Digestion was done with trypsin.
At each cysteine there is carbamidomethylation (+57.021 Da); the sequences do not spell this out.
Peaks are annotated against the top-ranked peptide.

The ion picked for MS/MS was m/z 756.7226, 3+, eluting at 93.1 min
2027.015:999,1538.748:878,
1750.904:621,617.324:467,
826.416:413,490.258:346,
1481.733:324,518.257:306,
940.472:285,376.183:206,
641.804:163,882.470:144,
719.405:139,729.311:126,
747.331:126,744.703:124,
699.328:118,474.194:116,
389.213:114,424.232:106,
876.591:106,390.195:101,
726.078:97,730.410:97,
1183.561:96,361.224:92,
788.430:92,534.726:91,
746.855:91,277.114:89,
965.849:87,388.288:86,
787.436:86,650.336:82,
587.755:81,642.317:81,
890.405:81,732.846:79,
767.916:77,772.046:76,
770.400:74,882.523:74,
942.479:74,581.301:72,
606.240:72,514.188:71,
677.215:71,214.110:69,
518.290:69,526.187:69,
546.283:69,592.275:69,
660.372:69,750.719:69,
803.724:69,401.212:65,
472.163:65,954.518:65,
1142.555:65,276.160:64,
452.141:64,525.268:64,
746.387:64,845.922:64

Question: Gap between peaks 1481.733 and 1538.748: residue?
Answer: Here the gap is 57.015, a match for glycine (G) with its residue mass of 57.021.

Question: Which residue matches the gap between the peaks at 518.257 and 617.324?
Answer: The peaks are 99.067 apart, matching valine (V) with residue mass 99.068.

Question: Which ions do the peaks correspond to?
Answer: 361.22 -> a4, 376.18 -> internal FEV, 388.29 -> y3, 389.21 -> b4, 518.26 -> b5, 592.28 -> y10^2, 617.32 -> b6, 719.41 -> y6, 730.41 -> b7, 732.85 -> y13-NH3^2, 750.72 -> prec-H2O^3, 787.44 -> b8, 826.42 -> y15^2, 882.47 -> y7, 940.47 -> y17^2, 1183.56 -> y10, 1481.73 -> y13, 1538.75 -> y14, 1750.90 -> y16, 2027.02 -> y18

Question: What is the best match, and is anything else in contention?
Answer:
- AGLFEVIGQAVDDAYMAELKK | 99%